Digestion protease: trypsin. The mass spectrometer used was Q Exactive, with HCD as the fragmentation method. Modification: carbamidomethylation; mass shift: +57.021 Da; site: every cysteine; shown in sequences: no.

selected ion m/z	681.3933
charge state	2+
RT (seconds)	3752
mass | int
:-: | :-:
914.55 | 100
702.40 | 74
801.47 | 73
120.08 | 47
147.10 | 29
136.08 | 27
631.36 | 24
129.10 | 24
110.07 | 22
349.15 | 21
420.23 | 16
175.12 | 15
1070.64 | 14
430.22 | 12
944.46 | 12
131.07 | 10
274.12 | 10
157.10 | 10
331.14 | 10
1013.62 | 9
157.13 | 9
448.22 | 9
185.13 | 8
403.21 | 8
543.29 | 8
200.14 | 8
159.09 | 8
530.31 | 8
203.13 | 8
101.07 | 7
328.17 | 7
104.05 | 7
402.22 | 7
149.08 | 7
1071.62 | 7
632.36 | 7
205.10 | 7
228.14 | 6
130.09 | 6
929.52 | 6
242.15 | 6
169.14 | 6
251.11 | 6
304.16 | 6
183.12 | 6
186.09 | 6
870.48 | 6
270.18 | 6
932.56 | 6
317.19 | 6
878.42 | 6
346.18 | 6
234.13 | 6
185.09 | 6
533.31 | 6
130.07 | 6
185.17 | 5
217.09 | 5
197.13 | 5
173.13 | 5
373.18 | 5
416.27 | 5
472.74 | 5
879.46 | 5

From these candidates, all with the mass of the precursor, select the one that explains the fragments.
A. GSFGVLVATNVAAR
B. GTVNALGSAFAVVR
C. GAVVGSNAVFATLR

GSFGVLVATNVAAR, choice A. b and y ions with a match: 11 for A, 1 for B and 2 for C.

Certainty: very strong, 99%
Assignments: {"imm. F": 120.08, "GV-CO internal": 129.10, "GV internal": 157.10, "y1+": 175.12, "FG internal": 205.10, "VAA internal": 242.15, "GVL internal": 270.18, "b3-H2O+": 274.12, "y3+": 317.19, "b4-H2O+": 331.14, "b4+": 349.15, "y4+": 416.27, "a5+": 420.23, "b5-H2O+": 430.22, "b5+": 448.22, "y5+": 530.31, "b6-H2O+": 543.29, "y6+": 631.36, "y7+": 702.40, "y8+": 801.47, "y9+": 914.55, "y10+": 1013.62, "y11+": 1070.64}